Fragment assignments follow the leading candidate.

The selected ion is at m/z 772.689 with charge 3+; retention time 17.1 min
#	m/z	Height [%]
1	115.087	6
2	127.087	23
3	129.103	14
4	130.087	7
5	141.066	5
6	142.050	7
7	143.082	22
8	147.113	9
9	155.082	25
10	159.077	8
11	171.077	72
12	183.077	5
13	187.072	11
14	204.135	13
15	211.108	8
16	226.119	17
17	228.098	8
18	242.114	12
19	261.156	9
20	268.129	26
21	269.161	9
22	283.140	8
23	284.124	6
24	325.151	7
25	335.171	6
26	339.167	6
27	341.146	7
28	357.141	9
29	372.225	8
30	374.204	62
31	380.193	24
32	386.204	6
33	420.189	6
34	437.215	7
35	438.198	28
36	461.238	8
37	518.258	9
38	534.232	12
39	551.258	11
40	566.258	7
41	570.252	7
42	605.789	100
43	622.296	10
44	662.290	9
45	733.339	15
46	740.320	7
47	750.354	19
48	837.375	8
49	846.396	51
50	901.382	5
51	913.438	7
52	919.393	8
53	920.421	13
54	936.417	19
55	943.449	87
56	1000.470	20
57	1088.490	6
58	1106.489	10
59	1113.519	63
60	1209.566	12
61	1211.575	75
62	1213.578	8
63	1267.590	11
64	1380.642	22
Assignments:
mz,ion
147.113,y1 +K
204.135,y2 +G
261.156,y3 +G
374.204,y4 +P[Oxidation]
461.238,y5 +S
518.258,y6 +G
846.396,y10
943.449,y11 +P
1000.470,y12 +G
1113.519,y13 +P[Oxidation]
605.789,y14++ +P
1267.590,y15 +G
1380.642,y16 +P[Oxidation]
187.072,b2 +GE
284.124,b3 +P
341.146,b4 +G
438.198,b5 +P
566.258,b6 +Q
936.417,b11
1106.489,b13 +P[Oxidation]G
129.103,y1-H2O
130.087,y1-NH3
420.189,b5-H2O
919.393,b11-NH3
159.077,a2
127.087,internal-PG-CO
143.082,internal-P[Oxidation]G-CO
155.082,internal-PG
171.077,internal-P[Oxidation]G
211.108,internal-PP[Oxidation]
226.119,internal-PQ
228.098,internal-P[Oxidation]GG
242.114,internal-GAP[Oxidation]
268.129,internal-P[Oxidation]GP
283.140,internal-GPQ
325.151,internal-GPP[Oxidation]G
339.167,internal-AP[Oxidation]GP
380.193,internal-PGPQ
437.215,internal-PGPQG
551.258,internal-PGPQGN
Peptide: GEPGPQGNAGAP[Oxidation]GPP[Oxidation]GPP[Oxidation]GASGSP[Oxidation]GGK, favoured
Precursor neutral mass: 2315.045 Da

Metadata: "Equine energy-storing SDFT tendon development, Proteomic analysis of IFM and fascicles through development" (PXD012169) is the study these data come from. This sample is of Equus caballus origin. Experimental condition: material: superficial digital flexor tendon fascicles; time: 1-2 years. The peptides result from digestion with trypsin. What were the spectra measured on? Q Exactive.